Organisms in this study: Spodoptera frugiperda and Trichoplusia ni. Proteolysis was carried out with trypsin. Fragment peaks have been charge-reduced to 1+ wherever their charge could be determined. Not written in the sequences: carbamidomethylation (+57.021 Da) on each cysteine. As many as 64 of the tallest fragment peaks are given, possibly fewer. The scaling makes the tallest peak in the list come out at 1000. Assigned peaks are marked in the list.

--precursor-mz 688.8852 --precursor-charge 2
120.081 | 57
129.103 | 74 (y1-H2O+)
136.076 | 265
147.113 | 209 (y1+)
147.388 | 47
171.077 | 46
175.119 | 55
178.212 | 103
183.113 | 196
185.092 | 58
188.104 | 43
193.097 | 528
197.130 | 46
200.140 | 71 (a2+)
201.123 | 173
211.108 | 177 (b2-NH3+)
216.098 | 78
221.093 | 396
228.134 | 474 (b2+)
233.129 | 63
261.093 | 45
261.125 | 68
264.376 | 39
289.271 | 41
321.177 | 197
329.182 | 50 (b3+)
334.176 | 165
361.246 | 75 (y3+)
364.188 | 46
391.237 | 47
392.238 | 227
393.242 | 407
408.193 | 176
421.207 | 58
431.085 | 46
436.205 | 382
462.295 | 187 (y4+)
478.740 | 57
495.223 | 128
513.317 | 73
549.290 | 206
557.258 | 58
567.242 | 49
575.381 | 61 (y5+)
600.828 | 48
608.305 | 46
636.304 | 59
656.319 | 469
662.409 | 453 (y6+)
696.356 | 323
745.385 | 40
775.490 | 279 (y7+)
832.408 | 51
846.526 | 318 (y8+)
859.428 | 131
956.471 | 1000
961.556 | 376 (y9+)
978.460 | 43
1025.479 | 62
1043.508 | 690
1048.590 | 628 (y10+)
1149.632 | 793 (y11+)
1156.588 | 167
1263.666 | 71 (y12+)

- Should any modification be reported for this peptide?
  Modifications to report: none.

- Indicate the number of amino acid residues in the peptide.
  A total of 13 residues.

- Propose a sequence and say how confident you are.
  1. LNTSDALSITTLK [99%]

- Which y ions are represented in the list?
  y1, y3, y4, y5, y6, y7, y8, y9, y10, y11 and y12.

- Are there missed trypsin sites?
  None present.

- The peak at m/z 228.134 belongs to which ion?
  The peak at m/z 228.134 is the ion b2+, which here means the first 2 residues (LN), charge 1+.

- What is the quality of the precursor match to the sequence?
  The expected m/z is 688.8852, making the error 0.0 ppm.